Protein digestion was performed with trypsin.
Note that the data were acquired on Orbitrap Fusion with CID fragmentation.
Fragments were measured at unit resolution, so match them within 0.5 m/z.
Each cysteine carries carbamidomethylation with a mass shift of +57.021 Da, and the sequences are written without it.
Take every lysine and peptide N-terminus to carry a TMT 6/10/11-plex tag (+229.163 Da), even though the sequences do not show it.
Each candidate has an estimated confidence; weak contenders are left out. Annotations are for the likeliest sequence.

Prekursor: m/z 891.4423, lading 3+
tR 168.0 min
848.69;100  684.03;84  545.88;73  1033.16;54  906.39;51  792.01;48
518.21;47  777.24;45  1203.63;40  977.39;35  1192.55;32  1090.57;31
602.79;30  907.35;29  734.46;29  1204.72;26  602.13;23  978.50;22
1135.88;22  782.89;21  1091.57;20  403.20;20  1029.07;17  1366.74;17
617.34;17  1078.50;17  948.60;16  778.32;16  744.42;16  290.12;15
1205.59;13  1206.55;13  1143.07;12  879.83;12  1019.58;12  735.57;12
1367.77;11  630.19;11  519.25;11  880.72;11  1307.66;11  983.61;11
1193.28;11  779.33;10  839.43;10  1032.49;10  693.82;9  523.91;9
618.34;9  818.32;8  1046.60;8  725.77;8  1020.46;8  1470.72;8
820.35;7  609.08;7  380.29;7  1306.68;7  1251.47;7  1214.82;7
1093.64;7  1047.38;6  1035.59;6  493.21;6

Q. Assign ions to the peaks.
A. 290.12 is y2+ +DR, 403.20 is y3+ +L, 518.21 is y4+ +D, 617.34 is y5+ +V, 777.24 is y6+ +C, 906.39 is y7+ +E, 977.39 is y8+ +A, 1306.68 is y11+ +TDL, 744.42 is b5+, 1203.63 is b9+, 1366.74 is b10+ +Y, 684.03 is b10++, 734.46 is b11++ +T, 848.69 is b13++ +DL, 948.60 is b15++ +AE, 1135.88 is b18++ +CVD, 1192.55 is b19++ +L, 818.32 is y14-H2O++, 839.43 is b13-H2O++, 545.88 is y9++ or b8++, 782.89 is b12-H2O++ or y13-H2O++, 792.01 is y13++ or b12++, 1019.58 is b7+ or b16-H2O++, 1078.50 is y18++ or b17++, 1090.57 is b8+ or y9+, 519.25 is y4+ iso1, 618.34 is y5+ iso1, 778.32 is y6+ iso1, 907.35 is y7+ iso1, 978.50 is y8+ iso1, 1204.72 is b9+ iso1, 1367.77 is b10+ iso1

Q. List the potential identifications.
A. TEGINFQALYTDLAECVDLDR - 0.99